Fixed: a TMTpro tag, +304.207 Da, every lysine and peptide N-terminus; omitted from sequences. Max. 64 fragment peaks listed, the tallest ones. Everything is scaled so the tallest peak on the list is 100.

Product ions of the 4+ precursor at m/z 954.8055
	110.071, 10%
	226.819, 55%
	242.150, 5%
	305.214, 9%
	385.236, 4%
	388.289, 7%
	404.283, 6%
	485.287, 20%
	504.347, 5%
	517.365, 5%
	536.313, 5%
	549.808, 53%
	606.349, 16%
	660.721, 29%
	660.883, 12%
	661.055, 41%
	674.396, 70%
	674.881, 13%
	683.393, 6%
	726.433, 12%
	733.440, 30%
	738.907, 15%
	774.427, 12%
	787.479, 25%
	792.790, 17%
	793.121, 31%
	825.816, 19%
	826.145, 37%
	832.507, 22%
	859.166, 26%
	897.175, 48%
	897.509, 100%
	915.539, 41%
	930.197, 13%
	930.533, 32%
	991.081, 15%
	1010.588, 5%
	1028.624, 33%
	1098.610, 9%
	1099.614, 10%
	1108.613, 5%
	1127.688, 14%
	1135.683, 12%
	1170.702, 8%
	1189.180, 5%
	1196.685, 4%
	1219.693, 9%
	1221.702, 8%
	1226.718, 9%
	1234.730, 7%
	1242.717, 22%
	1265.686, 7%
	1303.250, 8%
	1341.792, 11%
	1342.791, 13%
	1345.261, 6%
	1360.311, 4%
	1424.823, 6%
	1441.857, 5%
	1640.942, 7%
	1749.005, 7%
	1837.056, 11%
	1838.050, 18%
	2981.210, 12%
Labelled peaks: imm. H 110.071, IQ internal 242.150, cleaved tag 305.214, b1 404.283, b6^2+ 485.287, AK internal 504.347, b2 517.365, b7^2+ 549.808, b8^2+ 606.349, b12^3+ 660.721, b12^3+ isotope 661.055, y6 674.396, b9^2+ 674.881, b4 733.440, b10^2+ 738.907, b11^2+ 774.427, y7 787.479, b16^3+ 792.790, b16^3+ isotope 793.121, b17^3+ 825.816, b17^3+ isotope 826.145, b5 832.507, b19^3+ 897.175, b19^3+ isotope 897.509, y8 915.539, b20^3+ 930.197, b20^3+ isotope 930.533, b22^3+ 1010.588, y9 1028.624, b7 1098.610, b7 isotope 1099.614, y10 1127.688, y19^2+ 1170.702, y20^2+ 1234.730, y11 1242.717, y21^2+ 1303.250, y12 1341.792, y12 isotope 1342.791, b19^2+ 1345.261, y15 1640.942, y17 1837.056, y17 isotope 1838.050
First choice: VITDVHEIHQAKPVAEVVDVIQLPAFLAR
Estimated probability: 0.99
Precursor error: -0.8 ppm
Matched intensity: 79%
Bond coverage: 20 of 28
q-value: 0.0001
Protein: 2-dehydro-3-deoxyphosphooctonate aldolase (kdsA, P61653)
Protein positions: 96-124
Species: Bdellovibrio bacteriovorus
Measured neutral mass: 3815.193 Da
Order taken from the database: T3-D4, P13-V14, A15-E16, P24-R29

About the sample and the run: The sample was taken from Bdellovibrio bacteriovorus HD100. The digest was prepared with trypsin. Mass spectrometer: Orbitrap Fusion Lumos.